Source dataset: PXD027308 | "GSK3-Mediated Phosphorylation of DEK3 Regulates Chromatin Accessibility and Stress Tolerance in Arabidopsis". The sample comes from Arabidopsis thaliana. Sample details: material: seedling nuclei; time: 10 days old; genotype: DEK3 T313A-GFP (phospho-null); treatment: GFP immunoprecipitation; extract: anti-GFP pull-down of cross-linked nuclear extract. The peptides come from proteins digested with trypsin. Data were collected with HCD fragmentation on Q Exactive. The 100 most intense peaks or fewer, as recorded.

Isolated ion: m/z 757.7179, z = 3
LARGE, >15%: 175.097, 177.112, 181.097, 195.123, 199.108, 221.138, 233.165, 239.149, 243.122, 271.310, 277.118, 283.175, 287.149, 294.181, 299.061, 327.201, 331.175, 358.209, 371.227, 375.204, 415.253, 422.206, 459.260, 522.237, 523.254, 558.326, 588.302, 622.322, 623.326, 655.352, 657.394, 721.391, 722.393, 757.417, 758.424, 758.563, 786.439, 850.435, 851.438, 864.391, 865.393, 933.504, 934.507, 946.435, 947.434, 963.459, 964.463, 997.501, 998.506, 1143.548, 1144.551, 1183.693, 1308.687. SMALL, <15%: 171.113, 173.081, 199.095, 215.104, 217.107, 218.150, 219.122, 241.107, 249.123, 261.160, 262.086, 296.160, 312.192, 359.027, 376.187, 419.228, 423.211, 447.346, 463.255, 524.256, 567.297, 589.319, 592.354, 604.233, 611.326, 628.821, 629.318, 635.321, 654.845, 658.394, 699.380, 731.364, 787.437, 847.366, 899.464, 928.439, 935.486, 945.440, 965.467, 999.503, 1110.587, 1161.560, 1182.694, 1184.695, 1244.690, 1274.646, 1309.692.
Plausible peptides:
  LFNM(ox)INDVPTIFEVVTGM(ox)AK	near certain, 99%
Chemical formula: C102H163N23O31S2
Calculated monoisotopic mass: 2270.1327 Da
Precursor error: -0.4 ppm
Share of listed intensity explained: 56%
Bonds covered: 14 of 19
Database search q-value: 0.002
Precursor neutral mass: 2270.132 Da
Annotation: 218.150 [y2] | 233.165 [a2] | 261.160 [b2] | 294.181 [int PTI-H2O] | 312.192 [int PTI] | 358.209 [y4-CH4SO] | 375.204 [b3] | 376.187 [int FEV] | 422.206 [y4] | 423.211 [y4+i] | 459.260 [int PTIF] | 522.237 [b4] | 523.254 [y5] | 524.256 [y5+i] | 558.326 [y6-CH4SO] | 588.302 [int PTIFE] | 622.322 [y6] | 623.326 [y6+i] | 635.321 [b5] | 654.845 [y12^2] | 657.394 [y7-CH4SO] | 658.394 [y7-CH4SO+i] | 721.391 [y7] | 722.393 [y7+i] | 786.439 [y8-CH4SO] | 787.437 [y8-CH4SO+i] | 847.366 [b7-NH3] | 850.435 [y8] | 851.438 [y8+i] | 864.391 [b7] | 865.393 [b7+i] | 899.464 [b8-CH4SO] | 933.504 [y9-CH4SO] | 934.507 [y9-CH4SO+i] | 945.440 [b8-H2O] | 946.435 [b8-NH3] | 947.434 [b8-NH3+i] | 963.459 [b8] | 964.463 [b8+i] | 965.467 [b8+2i] | 997.501 [y9] | 998.506 [y9+i] | 999.503 [y9+2i] | 1110.587 [y10] | 1143.548 [b10-H2O] | 1144.551 [b10-H2O+i] | 1161.560 [b10] | 1244.690 [y12-CH4SO] | 1274.646 [b11] | 1308.687 [y12] | 1309.692 [y12+i]